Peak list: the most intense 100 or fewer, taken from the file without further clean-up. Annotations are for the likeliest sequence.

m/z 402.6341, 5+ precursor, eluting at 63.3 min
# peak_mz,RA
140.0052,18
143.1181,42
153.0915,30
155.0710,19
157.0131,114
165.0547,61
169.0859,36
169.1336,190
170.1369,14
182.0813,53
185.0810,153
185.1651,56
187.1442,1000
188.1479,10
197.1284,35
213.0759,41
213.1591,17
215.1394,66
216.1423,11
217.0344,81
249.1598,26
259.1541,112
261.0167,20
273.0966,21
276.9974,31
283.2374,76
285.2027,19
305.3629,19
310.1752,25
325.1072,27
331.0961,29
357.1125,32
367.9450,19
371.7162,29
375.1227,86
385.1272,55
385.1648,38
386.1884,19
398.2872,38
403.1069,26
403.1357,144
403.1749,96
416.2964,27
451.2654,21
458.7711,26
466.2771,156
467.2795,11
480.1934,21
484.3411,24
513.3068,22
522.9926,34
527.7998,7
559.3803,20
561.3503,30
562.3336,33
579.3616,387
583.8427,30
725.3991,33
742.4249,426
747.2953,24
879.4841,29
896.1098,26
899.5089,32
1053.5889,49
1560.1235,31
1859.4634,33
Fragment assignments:
182.0813 y1
310.1752 y2
466.2771 y3
579.3616 y4
742.4249 y5
371.7162 y5^2
879.4841 y6
215.1394 b2
561.3503 y4-18
562.3336 y4-17
725.3991 y5-17
197.1284 b2-18
187.1442 a2
185.1651 internal IV-28
213.1591 internal IV
285.2027 internal RK
398.2872 internal IRK
188.1479 a2+i
216.1423 b2+i
467.2795 y3+i
Leading candidate: TIVIRRDYLHYIRKY
Certainty: 0.99
PTMs: none
Theoretical neutral mass: 2008.1370 Da
Error: -1.5 ppm
Share of listed intensity explained: 54%
Bond coverage: 7 of 14
Protein match: Small ribosomal subunit protein uS17 (RPS11, P62280)
Taxon: Homo sapiens
Precursor neutral mass: 2008.134 Da

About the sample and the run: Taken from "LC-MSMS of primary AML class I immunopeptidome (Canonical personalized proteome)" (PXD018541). organism=Homo sapiens. Conditions of this sample: material: leukemic blasts; clinical group: acute myeloid leukemia; extract: MHC class I peptides. No enzymatic digestion preceded the measurement of these peptides. The data come from Q Exactive HF.